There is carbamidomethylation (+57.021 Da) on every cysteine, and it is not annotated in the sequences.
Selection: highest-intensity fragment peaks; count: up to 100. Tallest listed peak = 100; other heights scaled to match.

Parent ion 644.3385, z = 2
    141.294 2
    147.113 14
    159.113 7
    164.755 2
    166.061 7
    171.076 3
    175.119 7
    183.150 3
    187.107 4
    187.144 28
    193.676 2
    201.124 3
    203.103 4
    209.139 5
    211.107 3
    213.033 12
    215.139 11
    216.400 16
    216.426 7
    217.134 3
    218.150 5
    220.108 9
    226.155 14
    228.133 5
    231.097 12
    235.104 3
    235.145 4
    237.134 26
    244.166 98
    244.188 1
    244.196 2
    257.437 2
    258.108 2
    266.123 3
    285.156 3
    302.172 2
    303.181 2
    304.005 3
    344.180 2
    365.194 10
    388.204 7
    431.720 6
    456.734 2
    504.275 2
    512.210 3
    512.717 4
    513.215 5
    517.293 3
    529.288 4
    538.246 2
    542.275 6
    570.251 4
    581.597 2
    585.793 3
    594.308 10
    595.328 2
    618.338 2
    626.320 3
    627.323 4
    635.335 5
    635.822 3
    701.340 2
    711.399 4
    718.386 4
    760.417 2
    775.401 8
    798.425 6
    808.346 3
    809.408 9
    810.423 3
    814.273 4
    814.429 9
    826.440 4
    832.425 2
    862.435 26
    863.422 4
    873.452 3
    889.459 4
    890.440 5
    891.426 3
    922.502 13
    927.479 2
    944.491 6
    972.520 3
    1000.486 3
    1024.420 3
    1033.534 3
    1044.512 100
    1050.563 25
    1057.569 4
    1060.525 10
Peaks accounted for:
| m/z | ion |
|---|---|
| 147.113 | y1 |
| 203.103 | a2 |
| 226.155 | y2-H2O |
| 231.097 | b2 |
| 244.166 | y2 |
| 344.180 | b3 |
| 456.734 | b8-NH3^2 |
| 529.288 | y9^2 |
| 635.335 | precursor-H2O^2 |
| 635.822 | precursor-NH3^2 |
| 718.386 | b6 |
| 798.425 | b7-NH3 |
| 873.452 | y7 |
| 927.479 | y8-NH3 |
| 944.491 | y8 |
| 1044.512 | b9 |
| 1057.569 | y9 |
Candidate: TEIAFRPNDPK
Posterior probability: 98%
Calculated mass: 1286.6619 Da; Precursor error: +0.4 ppm; Share of listed intensity explained: 40%; Backbone bonds with an ion: 6 of 10; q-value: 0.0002; Taxon: Bos taurus; Residues whose order the peaks leave open: T1-E2, F5-R6, P7-D9

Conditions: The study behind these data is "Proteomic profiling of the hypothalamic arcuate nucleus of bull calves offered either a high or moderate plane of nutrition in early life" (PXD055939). Sampled organism(s): Bos taurus. Conditions of this sample: material: hypothalamic arcuate nucleus. The protease here was trypsin. Mass spectrometer: Q Exactive HF. Fragmentation method: HCD.